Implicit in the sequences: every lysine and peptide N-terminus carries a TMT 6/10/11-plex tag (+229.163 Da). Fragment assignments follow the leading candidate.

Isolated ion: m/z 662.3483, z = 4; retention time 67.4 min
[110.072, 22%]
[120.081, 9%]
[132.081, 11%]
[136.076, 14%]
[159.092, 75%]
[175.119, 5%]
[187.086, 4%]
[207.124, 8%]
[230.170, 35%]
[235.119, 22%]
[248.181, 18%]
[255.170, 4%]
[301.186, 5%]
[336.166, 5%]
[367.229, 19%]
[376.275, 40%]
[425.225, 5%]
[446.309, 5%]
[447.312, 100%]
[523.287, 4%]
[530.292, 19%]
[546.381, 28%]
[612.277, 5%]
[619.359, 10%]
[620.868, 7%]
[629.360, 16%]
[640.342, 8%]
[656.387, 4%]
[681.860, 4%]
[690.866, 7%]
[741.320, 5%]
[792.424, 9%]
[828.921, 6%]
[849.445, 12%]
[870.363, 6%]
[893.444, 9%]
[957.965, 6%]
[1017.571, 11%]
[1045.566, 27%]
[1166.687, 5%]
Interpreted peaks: 376.275 -> y1 +K | 447.312 -> y2 +A | 546.381 -> y3 +V | 367.229 -> b1 +H | 530.292 -> b2 +Y | 629.360 -> b3 +V | 792.424 -> b4 +Y | 849.445 -> b5 +G | 425.225 -> b5²⁺ | 1045.566 -> b7 +PV | 523.287 -> b7²⁺ | 640.342 -> b9²⁺ +PH | 690.866 -> b10²⁺ +T | 828.921 -> b12²⁺ +FE | 893.444 -> b13²⁺ +E | 957.965 -> b14²⁺ +E | 681.860 -> b10-H2O²⁺ | 1017.571 -> a7 | 207.124 -> internal PH-CO | 235.119 -> internal PH | 336.166 -> internal PHT | 612.277 -> internal PHTFE | 741.320 -> internal PHTFEE | 110.072 -> imm(H) | 120.081 -> imm(F) | 136.076 -> imm(Y) | 159.092 -> imm(W) | 230.170 -> cleaved tag
Best hit: HYVYGPVPHTFEEEWVAK (99%)
Monoisotopic mass: 2645.3684 Da
Error: -1.6 ppm
Explained intensity: 86%
Bonds covered: 14 of 17
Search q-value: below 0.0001
Taxon: Equus caballus
Observed mass: 2645.364 Da

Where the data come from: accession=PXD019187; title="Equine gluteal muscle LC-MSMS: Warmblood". This one is from Equus caballus. Experimental condition: strain: Warmblood; material: gluteus medius muscle; mixed groups: myofibrillar myopathy and control horses in one TMT10 set; extract: RIPA buffer protein extract, tryptic peptides. Peptides were produced with trypsin as the protease. Instrument | Q Exactive HF.